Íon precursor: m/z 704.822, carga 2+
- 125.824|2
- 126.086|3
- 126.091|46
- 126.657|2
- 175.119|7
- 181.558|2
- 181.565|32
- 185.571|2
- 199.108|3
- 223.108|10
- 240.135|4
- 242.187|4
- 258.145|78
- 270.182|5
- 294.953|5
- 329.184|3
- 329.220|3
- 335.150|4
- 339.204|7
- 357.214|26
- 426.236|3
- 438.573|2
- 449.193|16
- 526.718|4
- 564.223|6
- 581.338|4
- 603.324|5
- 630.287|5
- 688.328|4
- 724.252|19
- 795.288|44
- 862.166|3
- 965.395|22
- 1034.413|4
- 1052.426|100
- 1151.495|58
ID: SK(+42.01)VSK(+42.01)AC(+57.02)DNC(+57.02)R
P(correct): 90%
Elemental formula: C54H93N19O21S2
Calculated mass: 1407.6235 Da
Matched intensity: 85%
Cleavages seen: 9 of 10
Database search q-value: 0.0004
Order taken from the database: S1-K2
Peaks accounted for: 126.091 is Imm-K(ac)-NH3; 175.119 is y1; 240.135 is b2-H2O; 242.187 is internal K(+42.01)V-CO; 258.145 is b2; 270.182 is internal K(+42.01)V; 329.184 is internal SK(+42.01)A; 329.220 is a3; 335.150 is y2; 339.204 is b3-H2O; 357.214 is b3; 426.236 is b4-H2O; 449.193 is y3; 526.718 is y8 2+; 564.223 is y4; 724.252 is y5; 795.288 is y6; 965.395 is y7; 1034.413 is y8-H2O; 1052.426 is y8; 1151.495 is y9

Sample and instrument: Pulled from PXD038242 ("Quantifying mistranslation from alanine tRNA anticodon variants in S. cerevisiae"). The origin of the sample is Saccharomyces cerevisiae. Sample conditions: material: cells; medium: medium lacking leucine and uracil. Digestion protease: trypsin. Setup: Orbitrap Eclipse, HCD.